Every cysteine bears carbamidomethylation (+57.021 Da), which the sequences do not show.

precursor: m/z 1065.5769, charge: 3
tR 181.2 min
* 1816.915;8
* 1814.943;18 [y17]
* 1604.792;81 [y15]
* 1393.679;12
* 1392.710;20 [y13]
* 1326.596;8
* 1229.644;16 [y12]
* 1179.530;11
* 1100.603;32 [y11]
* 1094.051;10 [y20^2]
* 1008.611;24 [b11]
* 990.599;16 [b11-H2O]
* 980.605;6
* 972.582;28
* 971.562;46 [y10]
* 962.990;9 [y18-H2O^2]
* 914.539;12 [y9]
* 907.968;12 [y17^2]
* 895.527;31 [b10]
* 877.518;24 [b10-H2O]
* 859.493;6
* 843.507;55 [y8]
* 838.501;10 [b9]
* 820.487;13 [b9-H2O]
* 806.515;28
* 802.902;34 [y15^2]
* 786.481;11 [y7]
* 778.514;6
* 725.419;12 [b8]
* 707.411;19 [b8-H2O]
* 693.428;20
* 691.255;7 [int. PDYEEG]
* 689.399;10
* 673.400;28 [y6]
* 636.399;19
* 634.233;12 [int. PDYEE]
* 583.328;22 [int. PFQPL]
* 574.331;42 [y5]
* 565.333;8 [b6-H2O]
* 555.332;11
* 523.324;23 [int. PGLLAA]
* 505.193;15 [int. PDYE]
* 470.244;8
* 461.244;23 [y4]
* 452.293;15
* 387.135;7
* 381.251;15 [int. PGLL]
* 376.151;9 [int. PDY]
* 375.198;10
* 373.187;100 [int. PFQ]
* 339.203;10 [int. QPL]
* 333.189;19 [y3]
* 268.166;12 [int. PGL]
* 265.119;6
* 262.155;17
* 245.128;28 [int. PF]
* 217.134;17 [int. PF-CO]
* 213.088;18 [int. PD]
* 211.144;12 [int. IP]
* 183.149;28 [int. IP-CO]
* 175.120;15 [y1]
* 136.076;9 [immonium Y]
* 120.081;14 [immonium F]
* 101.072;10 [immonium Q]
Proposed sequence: TTPGLLAALGIPFQPLPDYEEGAGLVLQSAR - 0.99
Modified residues: none; Formula: C146H232N36O44; Monoisotopic mass: 3193.7023 Da; Explained intensity: 81%; Bonds covered: 18 of 30; Measured neutral mass: 3193.709 Da

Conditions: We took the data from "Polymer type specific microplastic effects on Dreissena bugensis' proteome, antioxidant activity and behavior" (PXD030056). Derived from Dreissena rostriformis bugensis. Quagga mussels (Dreissena bugensis) were exposed for nine days to microplastic particles of polyamide, polyethylene terephthalate, polystyrene or polylactic acid, or to ground mussel shell as a natural particle control. Behaviour, antioxidant enzyme activity and the digestive gland proteome were compared between exposure groups. Experimental condition: material: digestive gland. Peptides were generated by digestion with trypsin. The mass spectrometer used for acquisition was Q Exactive HF-X.